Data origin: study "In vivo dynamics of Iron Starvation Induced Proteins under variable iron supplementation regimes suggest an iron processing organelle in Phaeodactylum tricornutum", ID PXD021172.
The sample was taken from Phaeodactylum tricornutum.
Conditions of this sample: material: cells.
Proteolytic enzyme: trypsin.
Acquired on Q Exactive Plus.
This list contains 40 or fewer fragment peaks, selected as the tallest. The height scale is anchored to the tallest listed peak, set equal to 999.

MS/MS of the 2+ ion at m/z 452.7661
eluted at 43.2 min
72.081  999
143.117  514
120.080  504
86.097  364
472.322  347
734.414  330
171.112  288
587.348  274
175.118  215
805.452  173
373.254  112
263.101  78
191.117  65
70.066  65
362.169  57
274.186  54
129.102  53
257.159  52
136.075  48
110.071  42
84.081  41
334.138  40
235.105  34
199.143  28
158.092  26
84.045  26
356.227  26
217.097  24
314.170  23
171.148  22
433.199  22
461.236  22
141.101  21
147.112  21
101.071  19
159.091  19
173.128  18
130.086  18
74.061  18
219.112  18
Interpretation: VAFDVVVR
Match probability: 99%
Theoretical neutral mass: 903.5178 Da; Precursor error: -0.2 ppm; Explained intensity: 84%; Backbone bonds with an ion: 7 of 7; Precursor neutral mass: 903.518 Da; Stretches of unproven order: none
Interpreted peaks: 175.12: y1 +R, 274.19: y2 +V, 373.25: y3 +V, 472.32: y4 +V, 587.35: y5 +D, 734.41: y6 +F, 805.45: y7 +A, 171.11: b2 +VA, 158.09: y1-NH3, 257.16: y2-NH3, 356.23: y3-NH3, 143.12: a2, 171.15: int(VV-CO), 191.12: int(AF-CO), 199.14: int(VV), 219.11: int(AF), 235.11: int(FD-CO), 263.10: int(FD), 314.17: int(DVV), 334.14: int(AFD), 362.17: int(FDV), 461.24: int(FDVV), 72.08: Imm-V, 120.08: Imm-F